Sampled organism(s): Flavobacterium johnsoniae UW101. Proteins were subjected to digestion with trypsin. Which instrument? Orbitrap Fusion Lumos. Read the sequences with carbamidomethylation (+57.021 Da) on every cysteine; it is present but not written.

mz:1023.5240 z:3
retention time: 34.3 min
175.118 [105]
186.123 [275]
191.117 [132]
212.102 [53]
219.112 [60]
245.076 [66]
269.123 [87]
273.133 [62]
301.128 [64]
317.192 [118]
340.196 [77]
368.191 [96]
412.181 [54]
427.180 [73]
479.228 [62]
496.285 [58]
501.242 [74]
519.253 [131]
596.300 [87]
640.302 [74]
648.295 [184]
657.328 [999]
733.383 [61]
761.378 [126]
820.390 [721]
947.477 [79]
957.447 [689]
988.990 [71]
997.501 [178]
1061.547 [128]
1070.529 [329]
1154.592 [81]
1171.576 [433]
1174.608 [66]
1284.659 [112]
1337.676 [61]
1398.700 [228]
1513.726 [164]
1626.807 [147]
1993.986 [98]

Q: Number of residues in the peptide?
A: A total of 28 residues.

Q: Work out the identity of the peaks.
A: 175.118 -> y1+ +R, 317.192 -> y3+ +AA, 657.328 -> y6+ +PNE, 820.390 -> y7+ +Y, 957.447 -> y8+ +H, 479.228 -> y8++, 1070.529 -> y9+ +L, 1171.576 -> y10+ +T, 1284.659 -> y11+ +L, 1398.700 -> y12+ +N, 1513.726 -> y13+ +D, 1626.807 -> y14+ +L, 1993.986 -> y18+, 997.501 -> y18++, 1061.547 -> y19++ +K, 1154.592 -> y21++ +SV, 219.112 -> b2+ +AF, 519.253 -> b5+ +GKD, 648.295 -> b6+ +E, 761.378 -> b7+ +I, 947.477 -> b9+ +SV, 640.302 -> y6-NH3+, 988.990 -> y18-NH3++, 501.242 -> b5-H2O+, 191.117 -> a2+, 733.383 -> a7+, 186.123 -> GK internal, 212.102 -> PN internal, 245.076 -> DE internal, 269.123 -> PNG internal, 273.133 -> HY-CO internal, 301.128 -> HY internal, 340.196 -> KPN internal, 368.191 -> PNGV internal, 412.181 -> PNEA internal, 596.300 -> PNGVLD internal

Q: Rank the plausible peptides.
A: AFGKDEISVKPNGVLDNLTLHYPNEAAR 99%

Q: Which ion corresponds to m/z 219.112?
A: For m/z 219.112, the assignment is b2+: the first 2 residues (AF), charge 1+.

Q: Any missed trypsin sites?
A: Yes: after K4 (1 in all).

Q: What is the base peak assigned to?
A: The ion observed at m/z 657.328 is y6+. It represents the last 6 residues (PNEAAR), charge 1+.

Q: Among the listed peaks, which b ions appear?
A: b2, b5, b6, b7 and b9.